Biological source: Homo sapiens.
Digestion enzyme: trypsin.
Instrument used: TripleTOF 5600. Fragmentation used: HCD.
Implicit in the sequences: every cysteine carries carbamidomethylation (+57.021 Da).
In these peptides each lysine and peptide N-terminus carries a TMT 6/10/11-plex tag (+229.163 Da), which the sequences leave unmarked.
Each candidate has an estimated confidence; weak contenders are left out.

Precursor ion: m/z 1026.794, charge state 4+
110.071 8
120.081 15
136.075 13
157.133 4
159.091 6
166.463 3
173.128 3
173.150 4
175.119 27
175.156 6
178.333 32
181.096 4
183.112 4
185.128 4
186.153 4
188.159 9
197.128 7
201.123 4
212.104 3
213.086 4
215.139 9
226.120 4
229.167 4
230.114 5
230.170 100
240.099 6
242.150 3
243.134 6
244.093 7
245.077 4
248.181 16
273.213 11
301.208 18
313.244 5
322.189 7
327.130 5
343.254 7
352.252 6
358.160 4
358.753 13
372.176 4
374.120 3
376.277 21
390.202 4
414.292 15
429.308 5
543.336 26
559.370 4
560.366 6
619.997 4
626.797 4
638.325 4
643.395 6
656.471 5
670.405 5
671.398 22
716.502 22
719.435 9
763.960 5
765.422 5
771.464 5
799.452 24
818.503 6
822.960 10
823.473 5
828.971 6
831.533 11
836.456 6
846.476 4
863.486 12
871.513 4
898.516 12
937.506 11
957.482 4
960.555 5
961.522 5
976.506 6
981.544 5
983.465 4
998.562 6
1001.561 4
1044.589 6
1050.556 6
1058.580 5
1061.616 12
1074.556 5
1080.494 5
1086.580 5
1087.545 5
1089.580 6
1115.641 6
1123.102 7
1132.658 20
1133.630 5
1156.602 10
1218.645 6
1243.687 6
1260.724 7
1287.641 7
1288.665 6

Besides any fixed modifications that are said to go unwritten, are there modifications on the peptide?
The answer is no.

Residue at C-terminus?
Arginine (R).

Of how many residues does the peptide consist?
29 residues long.

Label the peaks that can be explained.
[(175.119, "y1+"), (716.502, "y4+"), (358.753, "y4++"), (831.533, "y5+"), (960.555, "y6+"), (1061.616, "y7+"), (1132.658, "y8+"), (1260.724, "y9+"), (301.208, "b1+"), (414.292, "b2+"), (543.336, "b3+"), (671.398, "b4+"), (799.452, "b5+"), (898.516, "b6+"), (1156.602, "b8+"), (1287.641, "b9+"), (822.960, "b10++"), (937.506, "b12++"), (1058.580, "b14++"), (1123.102, "b15++"), (1044.589, "y7-NH3+"), (1115.641, "y8-NH3+"), (1243.687, "y9-NH3+"), (1050.556, "y16-H2O++"), (273.213, "a1+"), (643.395, "a4+"), (771.464, "a5+"), (358.160, "VEE internal"), (372.176, "LEE internal"), (374.120, "EDE internal"), (230.170, "cleaved tag")]

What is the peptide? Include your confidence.
ALEQQVEEMKTQLEELEDELQATEDAKLR (confident, 99%)